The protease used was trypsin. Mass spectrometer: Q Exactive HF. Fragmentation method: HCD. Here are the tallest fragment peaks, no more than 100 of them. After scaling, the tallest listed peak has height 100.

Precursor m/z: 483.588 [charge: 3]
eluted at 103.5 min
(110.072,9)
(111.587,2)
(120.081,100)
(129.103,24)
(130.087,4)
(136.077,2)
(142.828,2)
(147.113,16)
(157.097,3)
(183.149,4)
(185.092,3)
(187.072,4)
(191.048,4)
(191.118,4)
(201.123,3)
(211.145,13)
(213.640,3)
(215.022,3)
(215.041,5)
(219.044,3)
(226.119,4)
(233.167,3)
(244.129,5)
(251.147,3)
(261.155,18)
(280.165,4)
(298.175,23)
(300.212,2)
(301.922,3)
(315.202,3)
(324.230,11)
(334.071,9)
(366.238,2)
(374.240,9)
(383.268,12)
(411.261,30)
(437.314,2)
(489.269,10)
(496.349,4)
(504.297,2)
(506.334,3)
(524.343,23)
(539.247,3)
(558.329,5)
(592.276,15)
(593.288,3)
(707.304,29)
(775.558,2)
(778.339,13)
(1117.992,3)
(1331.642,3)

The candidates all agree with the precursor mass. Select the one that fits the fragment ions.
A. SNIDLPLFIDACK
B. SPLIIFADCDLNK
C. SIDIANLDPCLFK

SPLIIFADCDLNK, labeled B.

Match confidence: 99%
Fragment assignments:
mz,ion
120.081,Imm-F
411.261,b4
707.304,y6
129.103,y1-H2O
298.175,b3
524.343,b5
261.155,y2
147.113,y1
592.276,y5
778.339,y7
211.145,int. PL
383.268,a4
324.230,int. PLI
489.269,y4
334.071,int. DCD
374.240,y3
244.129,y2-NH3
130.087,y1-NH3
280.165,b3-H2O
191.048,int. DC-CO
187.072,int. AD
183.149,int. PL-CO
496.349,a5
185.092,b2
157.097,a2
219.044,int. DC
506.334,b5-H2O
437.314,int. PLII